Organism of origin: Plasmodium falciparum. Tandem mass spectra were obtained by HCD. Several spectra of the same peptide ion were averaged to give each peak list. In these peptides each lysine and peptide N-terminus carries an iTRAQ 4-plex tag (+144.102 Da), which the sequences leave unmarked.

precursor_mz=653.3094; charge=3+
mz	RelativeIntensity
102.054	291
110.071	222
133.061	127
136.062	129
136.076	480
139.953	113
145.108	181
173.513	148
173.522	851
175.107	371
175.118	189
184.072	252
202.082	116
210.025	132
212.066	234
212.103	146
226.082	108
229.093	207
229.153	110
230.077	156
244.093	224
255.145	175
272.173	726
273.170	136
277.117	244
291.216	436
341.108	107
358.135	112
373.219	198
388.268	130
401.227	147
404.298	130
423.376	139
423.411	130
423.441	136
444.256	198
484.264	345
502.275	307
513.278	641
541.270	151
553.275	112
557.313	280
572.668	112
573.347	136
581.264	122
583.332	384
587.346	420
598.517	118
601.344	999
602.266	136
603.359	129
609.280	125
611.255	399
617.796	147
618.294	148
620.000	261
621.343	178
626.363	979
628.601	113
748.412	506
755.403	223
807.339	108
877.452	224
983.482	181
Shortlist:
1. QQTVFENNEIS[Phospho]ATPR, probability 90%
2. QQTVFENNEISAT[Phospho]PR, probability 5%
PTMs: phosphorylation on S11
Explained intensity: 53%
Bonds covered: 11 of 14
Order not fixed by the main ion series: N7-I10
Annotation (first sequence): 102.054 is imm E, 145.108 is cleaved tag, 175.118 is y1, 226.082 is internal-EN-H2O, 229.093 is internal-NN, 244.093 is internal-EN, 255.145 is y2-NH3, 272.173 is y2, 273.170 is b1, 277.117 is internal-FE, 358.135 is internal-ENN, 373.219 is y3, 401.227 is b2, 444.256 is y4, 484.264 is b3-H2O, 502.275 is b3, 513.278 is y5-H3PO4, 573.347 is a4, 583.332 is b4-H2O, 601.344 is b4, 611.255 is y5, 626.363 is y6-H3PO4, 748.412 is b5, 755.403 is y7-H3PO4, 877.452 is b6, 983.482 is y9-H3PO4